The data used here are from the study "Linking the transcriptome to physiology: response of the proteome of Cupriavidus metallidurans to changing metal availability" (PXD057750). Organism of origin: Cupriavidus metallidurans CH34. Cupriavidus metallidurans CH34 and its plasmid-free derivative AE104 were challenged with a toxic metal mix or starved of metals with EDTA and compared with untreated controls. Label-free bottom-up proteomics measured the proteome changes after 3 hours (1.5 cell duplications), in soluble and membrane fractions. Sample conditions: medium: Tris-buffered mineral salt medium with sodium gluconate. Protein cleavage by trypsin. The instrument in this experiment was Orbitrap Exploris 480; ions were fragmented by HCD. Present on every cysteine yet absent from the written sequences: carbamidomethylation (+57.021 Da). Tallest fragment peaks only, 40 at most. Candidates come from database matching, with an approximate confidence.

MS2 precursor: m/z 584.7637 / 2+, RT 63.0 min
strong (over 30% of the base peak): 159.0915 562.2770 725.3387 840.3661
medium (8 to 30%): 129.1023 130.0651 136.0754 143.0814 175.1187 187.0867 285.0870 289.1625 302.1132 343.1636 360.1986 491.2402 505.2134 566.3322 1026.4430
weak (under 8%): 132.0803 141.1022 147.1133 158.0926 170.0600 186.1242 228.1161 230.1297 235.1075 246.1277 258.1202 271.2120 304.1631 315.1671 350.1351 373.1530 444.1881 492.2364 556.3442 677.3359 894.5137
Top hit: AAWDYAMAGGR
Est. probability: 0.99
Alternative assignments: -
Formula: C51H73N15O15S | Theoretical neutral mass: 1167.5131 Da | Precursor error: -0.2 ppm | Protein: Formate-dependent phosphoribosylglycinamide formyltransferase (purT, Q1LMC7) | Position in protein: 178-188 | Organism: Cupriavidus metallidurans | Neutral mass: 1167.513 Da | Order taken from the database: none
Annotation:
| m/z | ion |
|---|---|
| 136.0754 | imm Y |
| 143.0814 | b2 |
| 158.0926 | y1-NH3 |
| 159.0915 | imm W |
| 175.1187 | y1 |
| 235.1075 | int. YA |
| 289.1625 | y3 |
| 302.1132 | int. WD |
| 350.1351 | int. DYA |
| 360.1986 | y4 |
| 373.1530 | int. AWD |
| 444.1881 | b4 |
| 491.2402 | y5 |
| 505.2134 | y9-NH3++ |
| 562.2770 | y6 |
| 725.3387 | y7 |
| 840.3661 | y8 |
| 1026.4430 | y9 |